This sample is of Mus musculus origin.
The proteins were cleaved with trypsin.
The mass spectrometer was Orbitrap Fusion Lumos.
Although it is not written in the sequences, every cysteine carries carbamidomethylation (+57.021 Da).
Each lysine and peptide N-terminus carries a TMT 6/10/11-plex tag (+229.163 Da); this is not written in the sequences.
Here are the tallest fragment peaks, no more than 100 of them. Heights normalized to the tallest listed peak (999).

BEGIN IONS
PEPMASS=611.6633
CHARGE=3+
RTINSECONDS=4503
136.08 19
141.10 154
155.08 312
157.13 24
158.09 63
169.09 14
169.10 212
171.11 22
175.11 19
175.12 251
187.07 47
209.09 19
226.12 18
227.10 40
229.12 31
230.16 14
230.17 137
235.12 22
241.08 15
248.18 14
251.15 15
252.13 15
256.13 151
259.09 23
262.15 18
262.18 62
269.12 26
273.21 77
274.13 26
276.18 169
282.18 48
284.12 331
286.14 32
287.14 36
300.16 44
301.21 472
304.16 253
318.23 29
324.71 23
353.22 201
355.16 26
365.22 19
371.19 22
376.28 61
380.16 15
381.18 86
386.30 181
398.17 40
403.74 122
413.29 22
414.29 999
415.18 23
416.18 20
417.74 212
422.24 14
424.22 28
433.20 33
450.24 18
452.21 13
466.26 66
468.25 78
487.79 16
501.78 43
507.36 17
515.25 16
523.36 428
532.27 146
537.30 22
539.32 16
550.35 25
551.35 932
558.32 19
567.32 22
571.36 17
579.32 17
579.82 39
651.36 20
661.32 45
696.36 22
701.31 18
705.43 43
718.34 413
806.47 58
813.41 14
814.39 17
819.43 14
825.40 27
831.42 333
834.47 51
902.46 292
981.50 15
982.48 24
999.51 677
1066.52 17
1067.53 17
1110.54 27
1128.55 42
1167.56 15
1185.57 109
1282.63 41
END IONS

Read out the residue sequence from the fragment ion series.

The precursor at m/z 611.6633, charge 3+, has a neutral mass of 1831.968 Da.

y ions, from the C-terminus, starting at water plus a proton (19.018):
y1 175.12: +156.10 = R
y2 304.16: +129.04 = E
y3 433.20: +129.04 = E
y4 532.27: +99.07 = V
y5 661.32: +129.05 = E
y6 718.34: +57.02 = G
y7 831.42: +113.08 = L/I
y8 902.46: +71.04 = A
y9 999.51: +97.05 = P
y10 1128.55: +129.04 = E
y11 1185.57: +57.02 = G
y12 1282.63: +97.06 = P
Delta mass, final y ion to intact peptide (MH+): 550.35 = an unread stretch

The b ions, taken from the N-terminus, build up from a proton (1.007):
b1 301.21: +300.20 = A with the terminal +229.16
b2 414.29: +113.08 = L/I
b3 551.35: +137.06 = H
b5 705.43: +154.08 = possibly G + P
b6 834.47: +129.04 = E

The matching peptide is ALHPGEPALGEVEER; 1831.963 Da is its calculated mass. Note that the steps do not separate L from I.

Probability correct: 0.99
Annotated peaks: 175.12 -> y1 | 304.16 -> y2 | 433.20 -> y3 | 532.27 -> y4 | 661.32 -> y5 | 718.34 -> y6 | 831.42 -> y7 | 902.46 -> y8 | 999.51 -> y9 | 1128.55 -> y10 | 1185.57 -> y11 | 1282.63 -> y12 | 301.21 -> b1 | 414.29 -> b2 | 551.35 -> b3 | 276.18 -> b3++ | 324.71 -> b4++ | 705.43 -> b5 | 353.22 -> b5++ | 834.47 -> b6 | 417.74 -> b6++ | 466.26 -> b7++ | 501.78 -> b8++ | 558.32 -> b9++ | 651.36 -> b11++ | 158.09 -> y1-NH3 | 287.14 -> y2-NH3 | 416.18 -> y3-NH3 | 515.25 -> y4-NH3 | 701.31 -> y6-NH3 | 813.41 -> y7-H2O | 814.39 -> y7-NH3 | 981.50 -> y9-H2O | 982.48 -> y9-NH3 | 1110.54 -> y10-H2O | 1167.56 -> y11-H2O | 273.21 -> a1 | 386.30 -> a2 | 523.36 -> a3 | 806.47 -> a6 | 141.10 -> internal-PA-CO | 155.08 -> internal-PG | 169.10 -> internal-PA | 171.11 -> internal-LG | 187.07 -> internal-GE | 209.09 -> internal-EP-H2O | 227.10 -> internal-EP | 229.12 -> internal-EV | 235.12 -> internal-HP | 241.08 -> internal-EE-H2O | 251.15 -> internal-LH | 259.09 -> internal-EE | 282.18 -> internal-PAL | 284.12 -> internal-PGE | 286.14 -> internal-GEV | 300.16 -> internal-LGE | 355.16 -> internal-GEPA | 371.19 -> internal-ALGE | 381.18 -> internal-PGEP | 415.18 -> internal-GEVE | 452.21 -> internal-PGEPA | 468.25 -> internal-PALGE | 567.32 -> internal-PALGEV | 230.17 -> tag ion